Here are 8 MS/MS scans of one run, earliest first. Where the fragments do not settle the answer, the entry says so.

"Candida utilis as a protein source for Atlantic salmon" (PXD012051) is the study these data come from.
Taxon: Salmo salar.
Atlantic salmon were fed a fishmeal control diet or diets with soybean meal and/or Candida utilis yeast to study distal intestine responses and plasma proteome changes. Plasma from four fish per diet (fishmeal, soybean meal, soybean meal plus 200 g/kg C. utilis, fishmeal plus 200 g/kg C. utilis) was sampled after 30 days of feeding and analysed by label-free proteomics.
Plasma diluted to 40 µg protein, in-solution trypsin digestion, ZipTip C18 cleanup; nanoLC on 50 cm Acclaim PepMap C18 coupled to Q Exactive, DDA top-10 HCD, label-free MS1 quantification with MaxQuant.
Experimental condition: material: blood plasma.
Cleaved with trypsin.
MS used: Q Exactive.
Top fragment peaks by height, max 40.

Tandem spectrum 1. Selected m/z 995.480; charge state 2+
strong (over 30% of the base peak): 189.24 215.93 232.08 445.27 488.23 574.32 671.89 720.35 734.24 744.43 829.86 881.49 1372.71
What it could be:
* AC[Carbamidomethyl]KQEAQEYHGIENLAK selected as M+1, probability 99%
Calculated monoisotopic mass: 1987.9422 Da
Matched intensity: 70%
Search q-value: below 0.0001
Source protein: Complement component C8 beta chain (c8b, A0A1S3R506)
Protein positions: 812-828
Taxon: Salmo salar
Precursor neutral mass: 1988.945 Da (M+1 peak)
Order taken from the database: A1-C2, K3-Q4, A6-Y9, G11-I12, L15-K17
Peak labels:
ion	m/z
b2	232.08
y4	445.27
b4	488.23
y5	574.32
y7	744.43
b14++	829.86
y8	881.49
y12	1372.71

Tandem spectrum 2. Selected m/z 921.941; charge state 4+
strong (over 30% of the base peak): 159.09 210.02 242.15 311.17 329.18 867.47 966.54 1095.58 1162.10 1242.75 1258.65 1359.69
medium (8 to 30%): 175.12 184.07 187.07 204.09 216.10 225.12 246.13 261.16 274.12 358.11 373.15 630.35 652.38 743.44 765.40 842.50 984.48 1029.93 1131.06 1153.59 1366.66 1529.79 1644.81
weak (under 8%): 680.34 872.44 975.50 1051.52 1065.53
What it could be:
* GEWSC[Carbamidomethyl]IAYSQLKDQC[Carbamidomethyl]IVDGLTYEVSQTFTKR selected as M+2, probability 40%
* GEWSC[Carbamidomethyl]IAYSQLKDQ[Deamidated]C[Carbamidomethyl]IVDGLTYEVSQTFTKR selected as M+1, probability 35%
* GEWSC[Carbamidomethyl]IAYSQ[Deamidated]LKDQC[Carbamidomethyl]IVDGLTYEVSQTFTKR selected as M+1, probability 10%
Precursor neutral mass: 3683.735 Da (M+2 peak)
Peak labels (first sequence):
ion	m/z
imm W	159.09
y1	175.12
b2	187.07
int SQ	216.10
int QL	242.15
int WS	274.12
int SQL-H2O	311.17
int SQL	329.18
b3	373.15
y5	652.38
y11++	680.34
y13++	765.40
y7	867.47
y15++	872.44
y8	966.54
y9	1095.58
y10	1258.65
y11	1359.69
y13	1529.79
y14	1644.81

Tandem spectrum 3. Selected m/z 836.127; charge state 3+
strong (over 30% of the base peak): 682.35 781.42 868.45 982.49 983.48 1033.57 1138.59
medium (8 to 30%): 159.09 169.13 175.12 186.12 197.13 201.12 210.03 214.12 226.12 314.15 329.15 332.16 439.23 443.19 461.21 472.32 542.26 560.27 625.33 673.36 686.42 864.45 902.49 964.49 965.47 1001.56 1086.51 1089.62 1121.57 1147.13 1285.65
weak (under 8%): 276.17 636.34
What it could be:
* YLYGKIVTGTGYVVFGVINRER selected as M+2, probability 40%
* YLYGKIVTGTGYVVFGVIN[Deamidated]RER selected as M+1, probability 20%
Precursor neutral mass: 2505.359 Da (M+2 peak)
Peak labels (first sequence):
ion	m/z
y1	175.12
b5	625.33
y9	1089.62

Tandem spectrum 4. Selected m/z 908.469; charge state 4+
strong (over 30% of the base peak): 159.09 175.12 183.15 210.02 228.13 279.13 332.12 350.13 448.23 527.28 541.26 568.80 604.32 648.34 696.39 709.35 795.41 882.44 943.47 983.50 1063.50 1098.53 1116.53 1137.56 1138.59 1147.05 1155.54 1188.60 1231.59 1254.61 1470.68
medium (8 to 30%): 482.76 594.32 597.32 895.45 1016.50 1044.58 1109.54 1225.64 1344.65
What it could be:
* TPSTPLVGTQATAIPAPTNLDISEVGDTSFTVSWR selected as M+1, probability 75%
* TPSTPLVGTQATAIPAPTN[Deamidated]LDISEVGDTSFTVSWR, probability 15%
Precursor neutral mass: 3629.847 Da (M+1 peak)
Peak labels (first sequence):
ion	m/z
imm W	159.09
y1	175.12
int NL	228.13
y3	448.23
int PTNLD	541.26
int PAPTNL	594.32
b6	597.32
y5	648.34
b7	696.39
y6	795.41
y7	882.44
y8	983.50
y9	1098.53
b12-NH3	1137.56
y10	1155.54
b13	1225.64
y11	1254.61
y13	1470.68

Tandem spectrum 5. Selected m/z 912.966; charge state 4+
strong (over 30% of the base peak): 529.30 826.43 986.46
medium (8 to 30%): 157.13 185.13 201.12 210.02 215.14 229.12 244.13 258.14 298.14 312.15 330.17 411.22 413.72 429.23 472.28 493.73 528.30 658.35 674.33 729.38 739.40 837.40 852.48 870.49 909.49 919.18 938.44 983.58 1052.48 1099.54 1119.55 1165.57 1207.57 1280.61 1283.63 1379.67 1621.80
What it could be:
* IDTVVQTLLVEAEGTQETVSHNALLC[Carbamidomethyl]PAEGPVEK selected as M+1, probability 80%
* IDTVVQTLLVEAEGTQ[Deamidated]ETVSHNALLC[Carbamidomethyl]PAEGPVEK, probability 5%
Precursor neutral mass: 3647.835 Da (M+1 peak)
Peak labels (first sequence):
ion	m/z
int AL-CO	157.13
int AL	185.13
a2	201.12
int TL	215.14
b2	229.12
y2-H2O	258.14
int PAE	298.14
b3-H2O	312.15
b3	330.17
b4-H2O	411.22
y8++	413.72
b4	429.23
y4	472.28
y9++	493.73
b5	528.30
y5	529.30
y6	658.35
y7	729.38
b7-H2O	739.40
y8	826.43
b8-H2O	852.48
b8	870.49
b9	983.58
y9	986.46
y10	1099.54
y24++	1283.63
y15	1621.80

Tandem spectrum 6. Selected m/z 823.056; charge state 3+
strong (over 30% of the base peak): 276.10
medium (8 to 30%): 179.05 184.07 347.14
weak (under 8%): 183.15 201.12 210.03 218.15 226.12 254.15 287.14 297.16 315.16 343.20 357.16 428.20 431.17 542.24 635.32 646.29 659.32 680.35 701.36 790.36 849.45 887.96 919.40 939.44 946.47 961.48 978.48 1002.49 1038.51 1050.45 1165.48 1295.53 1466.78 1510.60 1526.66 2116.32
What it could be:
* MPQASFQEMGGMVDKIVATVAPC[Carbamidomethyl], probability 90%
Calculated monoisotopic mass: 2466.1415 Da
Matched intensity: 75%
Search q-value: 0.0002
Source protein: Albumin 1 (alb1, P21848)
Protein positions: 241-263
Taxon: Salmo salar
Precursor neutral mass: 2466.146 Da
Cleavage: one end was not made by the enzyme
Order taken from the database: M1-Q3, S5-Q7, G10-M12, V13-V20
Peak labels:
ion	m/z
y1	179.05
int TV	201.12
int PQ	226.12
y2	276.10
int QAS	287.14
int PQA	297.16
int VDK	343.20
y3	347.14
b3	357.16
b4	428.20
int PQASFQ	659.32
b7	790.36
b8	919.40
b19-H2O++	1002.49
b9	1050.45
b12	1295.53

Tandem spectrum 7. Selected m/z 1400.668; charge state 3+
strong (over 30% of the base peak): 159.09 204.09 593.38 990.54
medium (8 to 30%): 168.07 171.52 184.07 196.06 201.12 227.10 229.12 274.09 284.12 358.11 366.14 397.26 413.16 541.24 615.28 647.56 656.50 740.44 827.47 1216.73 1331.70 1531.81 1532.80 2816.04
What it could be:
* DIWSGTPEGEFVSMGVYSSSNSYSVAEDLIYSFPVHIK selected as M+2, probability 55%
Precursor neutral mass: 4198.982 Da (M+2 peak)
Peak labels:
ion	m/z
imm W	159.09
a2	201.12
int PE	227.10
b2	229.12
int PEG	284.12
y3	397.26
int PEGE	413.16
b5-H2O	541.24
y5	593.38
y6	740.44
y7	827.47
y8	990.54
y10	1216.73
y13	1531.81
y13 iso1	1532.80

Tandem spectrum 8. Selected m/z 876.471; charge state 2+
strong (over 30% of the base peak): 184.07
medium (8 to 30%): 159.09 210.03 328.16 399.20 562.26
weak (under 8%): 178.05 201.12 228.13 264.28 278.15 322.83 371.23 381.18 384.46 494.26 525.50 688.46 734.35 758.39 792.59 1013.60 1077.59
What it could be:
* [Formyl]-LWAYLTIQQLLSM[Oxidation]K, probability 40%
Precursor neutral mass: 1750.927 Da
Peak labels:
ion	m/z
imm W	159.09
b2	328.16
y3	381.18
b3	399.20
y4	494.26
b4	562.26
b6-H2O	758.39
y9-CH4SO	1013.60
y9	1077.59